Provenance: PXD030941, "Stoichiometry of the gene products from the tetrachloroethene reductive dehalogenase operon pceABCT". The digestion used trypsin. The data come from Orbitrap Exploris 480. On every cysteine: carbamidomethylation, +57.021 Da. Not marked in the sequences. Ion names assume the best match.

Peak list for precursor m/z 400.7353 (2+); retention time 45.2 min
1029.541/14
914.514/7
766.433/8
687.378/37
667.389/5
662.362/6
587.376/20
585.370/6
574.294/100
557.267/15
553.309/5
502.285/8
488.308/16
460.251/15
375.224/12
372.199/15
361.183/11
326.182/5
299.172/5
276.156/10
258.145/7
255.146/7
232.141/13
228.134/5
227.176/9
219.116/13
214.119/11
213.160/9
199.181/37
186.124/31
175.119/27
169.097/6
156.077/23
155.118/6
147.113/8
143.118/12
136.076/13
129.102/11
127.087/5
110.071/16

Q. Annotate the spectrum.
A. y1 175.119; internal NV-CO 186.124; a2 199.181; internal NV 214.119; b2 227.176; internal LN 228.134; y2 232.141; y3 361.183; y4 460.251; y5-NH3 557.267; y5 574.294; y6 687.378

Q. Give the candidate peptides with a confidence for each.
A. LLNVEGR [0.99]

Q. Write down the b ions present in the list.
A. b2.

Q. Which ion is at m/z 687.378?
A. Assignment for m/z 687.378: y6, i.e. the last 6 residues (LNVEGR), charge 1+.